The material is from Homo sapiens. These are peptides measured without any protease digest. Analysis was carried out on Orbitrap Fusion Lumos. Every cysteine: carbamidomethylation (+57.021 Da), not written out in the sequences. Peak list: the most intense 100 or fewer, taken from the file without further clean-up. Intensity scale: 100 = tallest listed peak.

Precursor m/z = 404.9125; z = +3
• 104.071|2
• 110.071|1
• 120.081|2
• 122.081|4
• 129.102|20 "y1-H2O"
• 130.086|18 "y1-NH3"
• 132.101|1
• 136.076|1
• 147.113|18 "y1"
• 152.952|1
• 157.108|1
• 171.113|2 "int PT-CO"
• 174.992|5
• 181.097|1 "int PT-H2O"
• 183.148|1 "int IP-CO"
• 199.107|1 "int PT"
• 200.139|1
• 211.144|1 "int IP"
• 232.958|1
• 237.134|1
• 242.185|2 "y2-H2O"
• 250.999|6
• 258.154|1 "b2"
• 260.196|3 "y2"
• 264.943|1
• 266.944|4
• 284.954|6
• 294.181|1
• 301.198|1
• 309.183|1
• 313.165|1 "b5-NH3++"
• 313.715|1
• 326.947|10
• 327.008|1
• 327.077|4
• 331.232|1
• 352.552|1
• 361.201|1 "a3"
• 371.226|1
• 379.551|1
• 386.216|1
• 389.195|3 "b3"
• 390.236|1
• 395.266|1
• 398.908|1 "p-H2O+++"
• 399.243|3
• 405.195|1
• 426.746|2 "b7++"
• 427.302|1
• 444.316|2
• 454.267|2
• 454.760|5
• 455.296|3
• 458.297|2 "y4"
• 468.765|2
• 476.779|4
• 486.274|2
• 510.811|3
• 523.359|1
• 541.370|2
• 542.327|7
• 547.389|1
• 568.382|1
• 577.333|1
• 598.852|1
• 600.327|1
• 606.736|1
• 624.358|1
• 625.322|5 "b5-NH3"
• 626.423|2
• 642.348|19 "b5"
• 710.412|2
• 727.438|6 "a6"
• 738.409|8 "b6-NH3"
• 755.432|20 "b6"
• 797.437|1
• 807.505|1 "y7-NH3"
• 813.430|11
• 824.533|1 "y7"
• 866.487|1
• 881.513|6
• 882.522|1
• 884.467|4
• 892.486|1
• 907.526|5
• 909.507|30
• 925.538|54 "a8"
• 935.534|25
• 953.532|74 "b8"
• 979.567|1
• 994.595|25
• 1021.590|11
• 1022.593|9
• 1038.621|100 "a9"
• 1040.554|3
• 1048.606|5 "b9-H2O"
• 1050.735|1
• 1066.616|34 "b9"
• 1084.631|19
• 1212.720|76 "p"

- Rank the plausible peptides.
  RTMPRIPTLK
Confidence: firm